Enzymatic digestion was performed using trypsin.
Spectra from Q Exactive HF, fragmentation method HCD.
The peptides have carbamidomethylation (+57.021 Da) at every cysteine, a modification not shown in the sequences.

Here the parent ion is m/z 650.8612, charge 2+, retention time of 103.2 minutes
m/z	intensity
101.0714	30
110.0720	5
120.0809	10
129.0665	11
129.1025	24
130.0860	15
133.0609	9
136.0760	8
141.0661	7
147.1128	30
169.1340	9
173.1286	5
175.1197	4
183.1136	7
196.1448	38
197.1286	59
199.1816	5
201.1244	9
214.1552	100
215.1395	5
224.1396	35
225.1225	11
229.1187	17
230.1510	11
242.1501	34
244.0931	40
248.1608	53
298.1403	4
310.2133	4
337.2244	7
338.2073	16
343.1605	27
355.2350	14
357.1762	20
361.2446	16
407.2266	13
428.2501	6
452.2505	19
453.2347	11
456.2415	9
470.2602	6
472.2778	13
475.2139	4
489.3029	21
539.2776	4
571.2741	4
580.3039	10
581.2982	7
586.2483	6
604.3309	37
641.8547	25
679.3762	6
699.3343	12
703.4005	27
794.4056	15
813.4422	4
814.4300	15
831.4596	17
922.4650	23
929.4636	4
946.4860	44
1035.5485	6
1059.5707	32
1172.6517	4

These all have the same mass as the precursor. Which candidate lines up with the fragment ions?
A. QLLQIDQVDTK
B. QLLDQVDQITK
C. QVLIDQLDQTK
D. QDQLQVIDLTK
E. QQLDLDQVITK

Choice B (QLLDQVDQITK).

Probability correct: 99%
Labelled peaks: {"a1": 101.0714, "y1-H2O": 129.1025, "y1-NH3": 130.0860, "y1": 147.1128, "internal IT-H2O": 197.1286, "internal LD-CO": 201.1244, "a2": 214.1552, "internal IT": 215.1395, "b2-H2O": 224.1396, "b2-NH3": 225.1225, "internal LD": 229.1187, "y2-H2O": 230.1510, "b2": 242.1501, "internal DQ": 244.0931, "y2": 248.1608, "b3-H2O": 337.2244, "b3-NH3": 338.2073, "internal DQV": 343.1605, "b3": 355.2350, "internal LDQ": 357.1762, "y3": 361.2446, "y7-H2O^2+": 407.2266, "b4-H2O": 452.2505, "b4-NH3": 453.2347, "b4": 470.2602, "y4-NH3": 472.2778, "y4": 489.3029, "b5-H2O": 580.3039, "b5-NH3": 581.2982, "y5": 604.3309, "p-H2O^2+": 641.8547, "b6-H2O": 679.3762, "y6": 703.4005, "b7-H2O": 794.4056, "y7-H2O": 813.4422, "y7-NH3": 814.4300, "y7": 831.4596, "b8-H2O": 922.4650, "y8-NH3": 929.4636, "y8": 946.4860, "b9-H2O": 1035.5485, "y9": 1059.5707, "y10": 1172.6517}